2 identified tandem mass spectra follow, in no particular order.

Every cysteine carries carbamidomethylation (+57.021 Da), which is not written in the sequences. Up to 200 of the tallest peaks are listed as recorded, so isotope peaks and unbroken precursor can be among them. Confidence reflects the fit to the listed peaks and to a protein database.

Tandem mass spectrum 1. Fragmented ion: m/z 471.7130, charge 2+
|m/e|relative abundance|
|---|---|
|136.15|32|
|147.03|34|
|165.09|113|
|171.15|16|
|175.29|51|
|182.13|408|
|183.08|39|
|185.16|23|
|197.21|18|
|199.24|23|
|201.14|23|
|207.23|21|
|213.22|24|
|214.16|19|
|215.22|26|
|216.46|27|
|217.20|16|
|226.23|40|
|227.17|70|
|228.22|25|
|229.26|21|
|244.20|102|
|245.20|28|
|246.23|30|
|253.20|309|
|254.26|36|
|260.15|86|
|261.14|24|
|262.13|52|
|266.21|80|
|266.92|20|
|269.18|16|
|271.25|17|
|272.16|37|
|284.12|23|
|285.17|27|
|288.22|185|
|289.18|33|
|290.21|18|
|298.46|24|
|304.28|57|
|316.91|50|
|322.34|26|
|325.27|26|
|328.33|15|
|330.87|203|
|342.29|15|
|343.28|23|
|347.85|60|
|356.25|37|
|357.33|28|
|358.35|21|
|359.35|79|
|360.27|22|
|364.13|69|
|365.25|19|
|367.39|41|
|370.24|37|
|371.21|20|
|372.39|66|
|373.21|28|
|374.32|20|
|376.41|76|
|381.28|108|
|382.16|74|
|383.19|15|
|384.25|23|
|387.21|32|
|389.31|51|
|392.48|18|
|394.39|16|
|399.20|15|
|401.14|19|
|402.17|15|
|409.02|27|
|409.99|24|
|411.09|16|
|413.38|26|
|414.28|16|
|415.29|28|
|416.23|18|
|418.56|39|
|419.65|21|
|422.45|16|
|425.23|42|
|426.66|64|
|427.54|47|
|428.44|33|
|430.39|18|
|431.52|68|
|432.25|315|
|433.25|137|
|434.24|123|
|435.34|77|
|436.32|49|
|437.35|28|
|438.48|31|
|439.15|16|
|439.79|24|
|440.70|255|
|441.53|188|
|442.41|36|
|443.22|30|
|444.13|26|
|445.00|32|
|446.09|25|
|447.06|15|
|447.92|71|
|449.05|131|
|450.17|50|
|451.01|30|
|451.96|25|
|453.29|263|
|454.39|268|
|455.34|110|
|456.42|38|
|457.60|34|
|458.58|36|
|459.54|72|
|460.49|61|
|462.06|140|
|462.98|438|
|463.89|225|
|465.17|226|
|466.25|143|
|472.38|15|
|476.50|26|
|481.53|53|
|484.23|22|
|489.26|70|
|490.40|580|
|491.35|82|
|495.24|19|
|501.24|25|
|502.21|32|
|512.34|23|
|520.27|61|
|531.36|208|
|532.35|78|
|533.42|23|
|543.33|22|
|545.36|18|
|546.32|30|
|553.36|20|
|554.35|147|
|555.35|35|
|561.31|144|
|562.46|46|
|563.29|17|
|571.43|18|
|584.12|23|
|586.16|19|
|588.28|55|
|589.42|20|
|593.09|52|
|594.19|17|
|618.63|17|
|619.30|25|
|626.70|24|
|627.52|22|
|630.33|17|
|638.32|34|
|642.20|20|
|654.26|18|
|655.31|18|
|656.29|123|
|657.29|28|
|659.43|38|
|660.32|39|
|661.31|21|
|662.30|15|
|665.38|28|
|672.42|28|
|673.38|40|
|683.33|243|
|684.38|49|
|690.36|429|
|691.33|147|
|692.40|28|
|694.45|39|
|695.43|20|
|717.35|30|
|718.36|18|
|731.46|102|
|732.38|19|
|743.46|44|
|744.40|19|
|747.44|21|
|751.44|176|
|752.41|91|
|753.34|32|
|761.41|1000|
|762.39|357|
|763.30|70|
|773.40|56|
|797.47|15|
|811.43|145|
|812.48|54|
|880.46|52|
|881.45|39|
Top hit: MKETAEAY 0.99
Theoretical neutral mass: 941.4164 Da
Mass error: -5.3 ppm
Neutral mass: 941.411 Da
Fragment assignments: b7 761.41, b4 490.40, precursor-H2O(2+) 462.98, b6 690.36, y1 182.13, b7 iso1 762.39, y2 253.20, y4 453.29, y6 683.33, y5 554.35, b6 iso1 691.33, y7 811.43, b5 561.31, y1-NH3 165.09, b7(2+) 381.28, b2 260.15, b4 iso1 491.35, y7 iso1 812.48, b3 389.31, y6 iso1 684.38, b5 iso1 562.46, b6-NH3 673.38, y5 iso1 555.35, immonium Y 136.15, b5-H2O 543.33

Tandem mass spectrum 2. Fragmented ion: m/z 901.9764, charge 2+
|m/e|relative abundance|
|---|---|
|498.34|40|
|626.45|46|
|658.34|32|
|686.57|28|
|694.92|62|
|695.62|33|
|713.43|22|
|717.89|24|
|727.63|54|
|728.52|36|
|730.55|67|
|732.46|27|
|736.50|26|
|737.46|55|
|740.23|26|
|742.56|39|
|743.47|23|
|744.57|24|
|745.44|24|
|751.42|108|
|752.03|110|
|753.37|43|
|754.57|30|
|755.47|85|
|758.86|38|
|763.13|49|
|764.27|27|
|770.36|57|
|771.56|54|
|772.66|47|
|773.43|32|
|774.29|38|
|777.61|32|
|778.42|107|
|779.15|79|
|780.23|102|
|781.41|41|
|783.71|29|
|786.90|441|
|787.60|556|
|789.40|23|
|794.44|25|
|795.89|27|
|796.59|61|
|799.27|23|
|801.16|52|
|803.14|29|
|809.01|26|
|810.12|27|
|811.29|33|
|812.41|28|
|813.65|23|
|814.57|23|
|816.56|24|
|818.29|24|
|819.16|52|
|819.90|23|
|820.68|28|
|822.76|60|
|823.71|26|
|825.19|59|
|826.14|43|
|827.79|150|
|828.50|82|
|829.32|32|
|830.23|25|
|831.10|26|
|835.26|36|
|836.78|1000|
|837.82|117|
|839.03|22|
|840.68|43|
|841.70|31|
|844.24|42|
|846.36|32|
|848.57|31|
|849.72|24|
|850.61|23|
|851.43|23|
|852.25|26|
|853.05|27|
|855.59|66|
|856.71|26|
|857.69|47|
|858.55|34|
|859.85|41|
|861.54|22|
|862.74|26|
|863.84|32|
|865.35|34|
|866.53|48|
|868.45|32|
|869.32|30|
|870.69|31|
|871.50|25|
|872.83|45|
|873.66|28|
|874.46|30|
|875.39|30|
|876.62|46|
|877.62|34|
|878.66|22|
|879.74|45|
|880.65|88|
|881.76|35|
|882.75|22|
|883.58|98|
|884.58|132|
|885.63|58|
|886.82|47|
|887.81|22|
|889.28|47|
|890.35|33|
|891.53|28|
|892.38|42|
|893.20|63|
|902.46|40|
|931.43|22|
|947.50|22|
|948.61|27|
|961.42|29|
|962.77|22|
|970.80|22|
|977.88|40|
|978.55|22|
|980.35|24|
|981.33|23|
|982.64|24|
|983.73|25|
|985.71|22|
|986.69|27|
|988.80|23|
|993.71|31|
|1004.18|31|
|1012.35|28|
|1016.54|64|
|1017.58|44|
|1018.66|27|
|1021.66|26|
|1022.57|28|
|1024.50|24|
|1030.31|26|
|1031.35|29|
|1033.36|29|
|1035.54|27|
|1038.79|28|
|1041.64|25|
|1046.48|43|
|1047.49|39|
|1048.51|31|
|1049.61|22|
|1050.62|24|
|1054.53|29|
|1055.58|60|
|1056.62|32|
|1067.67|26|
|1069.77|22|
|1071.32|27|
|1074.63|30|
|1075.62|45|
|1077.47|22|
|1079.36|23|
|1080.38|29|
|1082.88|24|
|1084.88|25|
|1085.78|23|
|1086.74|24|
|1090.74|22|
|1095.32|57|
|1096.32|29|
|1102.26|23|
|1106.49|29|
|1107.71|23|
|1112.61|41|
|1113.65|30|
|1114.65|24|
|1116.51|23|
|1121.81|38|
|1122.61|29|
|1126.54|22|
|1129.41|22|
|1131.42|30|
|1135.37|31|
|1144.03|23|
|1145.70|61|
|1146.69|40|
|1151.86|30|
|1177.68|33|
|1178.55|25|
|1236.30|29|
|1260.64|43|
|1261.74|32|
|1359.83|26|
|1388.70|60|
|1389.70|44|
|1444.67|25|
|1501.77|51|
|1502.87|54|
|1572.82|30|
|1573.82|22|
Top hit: AIEALKEFNEDGALAVL 0.99
Theoretical neutral mass: 1801.9462 Da
Mass error: -4.4 ppm
Source protein: Heterogeneous nuclear ribonucleoprotein Q (SYNCRIP, O60506)
Neutral mass: 1801.938 Da
Fragment assignments: b16(2+) 836.78, y8 787.60, b15(2+) 786.90, b8-H2O 884.58, b14(2+) 751.42, y9-H2O 883.58, b7 755.47, b9 1016.54, b10 1145.70, b13 1388.70, b8-H2O iso1 885.63, b7-H2O 737.46, b14 iso1 1502.87, b14 1501.77, b6 626.45, b13 iso1 1389.70, b9 iso1 1017.58, b11 1260.64, b10 iso1 1146.69, b5 498.34, b11 iso1 1261.74, b15 1572.82, b15 iso1 1573.82

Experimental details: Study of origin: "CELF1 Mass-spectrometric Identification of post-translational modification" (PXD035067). The specimen is from Homo sapiens. The study asks how phosphorylation controls the stability of the RNA-binding protein CELF1 during epithelial-to-mesenchymal transition of breast epithelial cells. GFP-tagged CELF1 was expressed in MCF-10A cells treated with TGF-beta and the proteasome inhibitor MG-132, pulled down with GFP-trap, gel-purified and digested separately with trypsin or chymotrypsin to map post-translational modification sites. GFP-trap immunoprecipitation of GFP-CELF1, SDS-PAGE gel excision (50-120 kDa), trypsin or chymotrypsin digestion; nano-LC C18 45 min gradient, Orbitrap Fusion Lumos DDA top 30, CID ion trap MS/MS; Mascot search with phospho and GlyGly modifications. Sample conditions: strain: MCF-10A; material: cells, GFP-CELF1 immunoprecipitate gel band; genotype: overexpression of GFP-tagged wild-type CELF1; extract: trypsin digest. Protein cleavage by trypsin. Recorded with CID fragmentation (instrument: Orbitrap Fusion Lumos). Low-resolution MS/MS; allow 0.5 m/z on fragment masses.